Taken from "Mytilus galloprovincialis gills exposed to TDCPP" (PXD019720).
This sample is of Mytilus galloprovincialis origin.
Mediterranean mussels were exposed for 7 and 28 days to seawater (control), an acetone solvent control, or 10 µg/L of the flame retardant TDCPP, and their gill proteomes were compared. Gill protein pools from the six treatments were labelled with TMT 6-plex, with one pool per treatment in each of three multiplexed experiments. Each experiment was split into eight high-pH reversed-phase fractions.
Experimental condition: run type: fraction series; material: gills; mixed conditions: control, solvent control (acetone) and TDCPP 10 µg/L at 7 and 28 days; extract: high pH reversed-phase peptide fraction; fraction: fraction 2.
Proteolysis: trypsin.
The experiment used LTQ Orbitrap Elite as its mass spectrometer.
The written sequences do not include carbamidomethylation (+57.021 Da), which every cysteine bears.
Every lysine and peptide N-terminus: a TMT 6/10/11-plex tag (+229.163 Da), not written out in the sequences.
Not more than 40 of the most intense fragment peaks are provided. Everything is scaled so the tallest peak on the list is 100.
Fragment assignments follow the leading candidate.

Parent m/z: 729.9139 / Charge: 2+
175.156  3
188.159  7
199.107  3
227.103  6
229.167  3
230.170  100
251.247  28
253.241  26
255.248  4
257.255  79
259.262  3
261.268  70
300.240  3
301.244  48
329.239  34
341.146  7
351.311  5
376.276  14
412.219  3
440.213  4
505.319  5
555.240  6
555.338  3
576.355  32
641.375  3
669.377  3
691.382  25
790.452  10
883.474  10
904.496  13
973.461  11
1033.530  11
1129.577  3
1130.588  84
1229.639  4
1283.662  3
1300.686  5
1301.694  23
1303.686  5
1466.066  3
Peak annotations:
376.276: y1
505.319: y2
576.355: y3
691.382: y4
790.452: y5
904.496: y6
1033.530: y7
1130.588: y8
329.239: b1
555.338: b3
669.377: b4
883.474: b6
301.244: a1
199.107: PE-CO internal
227.103: PE internal
341.146: PEN internal
440.213: PENV internal
555.240: PENVD internal
230.170: tag ion
Best hit: VPENVDAEK
Match probability: 99%
Modified residues: only the fixed ones; Chemical formula: C58[13C]8H109N13[15N]2O21; Calculated monoisotopic mass: 1457.8132 Da; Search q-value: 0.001; Measured neutral mass: 1457.813 Da